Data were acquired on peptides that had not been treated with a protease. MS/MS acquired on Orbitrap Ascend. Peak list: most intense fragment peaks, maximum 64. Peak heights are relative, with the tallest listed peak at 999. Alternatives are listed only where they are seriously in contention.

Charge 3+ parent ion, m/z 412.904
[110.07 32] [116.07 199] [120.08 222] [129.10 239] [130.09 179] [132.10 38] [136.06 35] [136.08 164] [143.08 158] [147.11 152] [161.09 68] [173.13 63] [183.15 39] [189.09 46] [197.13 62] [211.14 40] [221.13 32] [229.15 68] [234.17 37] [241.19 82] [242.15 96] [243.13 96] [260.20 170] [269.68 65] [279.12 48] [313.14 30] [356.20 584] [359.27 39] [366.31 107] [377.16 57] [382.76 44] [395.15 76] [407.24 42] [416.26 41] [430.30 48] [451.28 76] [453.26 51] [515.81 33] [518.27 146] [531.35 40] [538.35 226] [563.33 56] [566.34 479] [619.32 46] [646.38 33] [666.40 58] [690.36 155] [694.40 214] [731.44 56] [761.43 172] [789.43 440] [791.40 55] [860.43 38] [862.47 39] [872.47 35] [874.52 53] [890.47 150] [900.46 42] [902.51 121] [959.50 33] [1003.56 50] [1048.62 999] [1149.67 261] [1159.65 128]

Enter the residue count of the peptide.
It contains 11 residues.

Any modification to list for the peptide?
No.

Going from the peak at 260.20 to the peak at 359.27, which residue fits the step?
The distance between the peaks is 99.07, which fits the residue mass of valine (V), 99.07.

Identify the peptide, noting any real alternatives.
STFRVDTAVIK [confident, 99%]

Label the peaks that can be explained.
147.11 = y1 | 260.20 = y2 | 359.27 = y3 | 430.30 = y4 | 531.35 = y5 | 646.38 = y6 | 451.28 = y8²⁺ | 1048.62 = y9 | 1149.67 = y10 | 189.09 = b2 | 129.10 = y1-H2O | 130.09 = y1-NH3 | 515.81 = y9-H2O²⁺ | 860.43 = b8-H2O | 959.50 = b9-H2O | 161.09 = a2 | 518.27 = int(FRVD) | 120.08 = immonium F

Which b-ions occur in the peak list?
b2.

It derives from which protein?
Eukaryotic translation initiation factor 4 gamma 3 (EIF4G3, O43432), residues 1480 to 1490.